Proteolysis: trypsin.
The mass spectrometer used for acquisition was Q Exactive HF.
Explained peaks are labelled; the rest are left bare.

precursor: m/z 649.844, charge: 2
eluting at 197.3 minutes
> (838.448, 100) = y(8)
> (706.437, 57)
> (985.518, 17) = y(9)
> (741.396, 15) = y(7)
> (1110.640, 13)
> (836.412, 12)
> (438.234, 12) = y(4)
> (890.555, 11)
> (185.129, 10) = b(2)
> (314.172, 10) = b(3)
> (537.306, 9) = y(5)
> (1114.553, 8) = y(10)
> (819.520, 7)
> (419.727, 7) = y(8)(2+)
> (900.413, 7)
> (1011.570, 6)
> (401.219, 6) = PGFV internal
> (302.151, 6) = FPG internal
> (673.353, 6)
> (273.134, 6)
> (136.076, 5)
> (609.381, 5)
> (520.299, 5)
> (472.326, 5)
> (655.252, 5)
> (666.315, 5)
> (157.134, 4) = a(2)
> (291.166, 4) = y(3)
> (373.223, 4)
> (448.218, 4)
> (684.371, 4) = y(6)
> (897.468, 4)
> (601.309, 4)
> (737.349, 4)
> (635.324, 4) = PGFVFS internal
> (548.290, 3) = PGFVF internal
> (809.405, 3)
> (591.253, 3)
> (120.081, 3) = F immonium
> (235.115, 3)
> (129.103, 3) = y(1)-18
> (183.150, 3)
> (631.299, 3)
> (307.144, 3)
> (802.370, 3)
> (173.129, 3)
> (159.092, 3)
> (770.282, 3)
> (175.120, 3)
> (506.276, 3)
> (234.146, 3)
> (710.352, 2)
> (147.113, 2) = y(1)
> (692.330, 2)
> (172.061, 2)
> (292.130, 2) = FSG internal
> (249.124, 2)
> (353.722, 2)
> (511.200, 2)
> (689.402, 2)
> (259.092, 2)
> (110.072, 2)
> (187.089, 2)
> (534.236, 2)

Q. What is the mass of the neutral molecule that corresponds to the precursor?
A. (m/z − 1.00728) × 2 = 1297.673 Da.

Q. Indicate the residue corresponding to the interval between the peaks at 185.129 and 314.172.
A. Peak-to-peak difference 129.043; matches glutamate (E), residue mass 129.043.

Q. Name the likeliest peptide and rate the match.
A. IAEFPGFVFSGK
Reliability: very high

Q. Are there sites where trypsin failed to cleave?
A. None.

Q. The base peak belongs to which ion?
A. Ion y(8) is the peak at m/z 838.448: the last 8 residues (PGFVFSGK), charge 1+.

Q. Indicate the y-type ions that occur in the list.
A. y1, y3, y4, y5, y6, y7, y8, y9 and y10.

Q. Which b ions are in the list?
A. b2 and b3.